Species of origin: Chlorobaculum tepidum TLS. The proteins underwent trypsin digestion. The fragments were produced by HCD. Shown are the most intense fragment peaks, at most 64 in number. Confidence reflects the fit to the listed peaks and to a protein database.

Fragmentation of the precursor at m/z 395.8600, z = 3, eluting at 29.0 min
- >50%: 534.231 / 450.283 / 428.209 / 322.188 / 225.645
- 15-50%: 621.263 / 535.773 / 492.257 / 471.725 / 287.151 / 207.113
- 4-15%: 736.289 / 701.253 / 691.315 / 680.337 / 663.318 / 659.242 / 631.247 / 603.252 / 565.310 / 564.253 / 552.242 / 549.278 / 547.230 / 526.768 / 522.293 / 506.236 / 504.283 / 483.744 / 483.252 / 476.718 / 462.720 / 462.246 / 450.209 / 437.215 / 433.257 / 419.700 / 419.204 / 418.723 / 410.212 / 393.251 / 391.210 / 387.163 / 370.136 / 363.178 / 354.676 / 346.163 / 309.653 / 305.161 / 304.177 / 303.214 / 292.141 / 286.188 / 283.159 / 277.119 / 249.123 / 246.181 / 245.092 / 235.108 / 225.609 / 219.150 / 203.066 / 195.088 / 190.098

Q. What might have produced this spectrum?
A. DSFRDDFRK
Reliability: 99%

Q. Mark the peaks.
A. 303.214 y2 | 450.283 y3 | 225.645 y3 2+ | 565.310 y4 | 283.159 y4 2+ | 680.337 y5 | 418.723 y6 2+ | 492.257 y7 2+ | 535.773 y8 2+ | 203.066 b2 | 506.236 b4 | 621.263 b5 | 736.289 b6 | 286.188 y2-NH3 | 433.257 y3-NH3 | 410.212 y6-NH3 2+ | 483.252 y7-H2O 2+ | 483.744 y7-NH3 2+ | 526.768 y8-H2O 2+ | 603.252 b5-H2O | 387.163 int. RDD | 391.210 int. SFR | 419.204 int. FRD | 534.231 int. FRDD

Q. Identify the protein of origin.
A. ATP-dependent RNA helicase DeaD (deaD-1, Q8KET5), residues 484 to 492.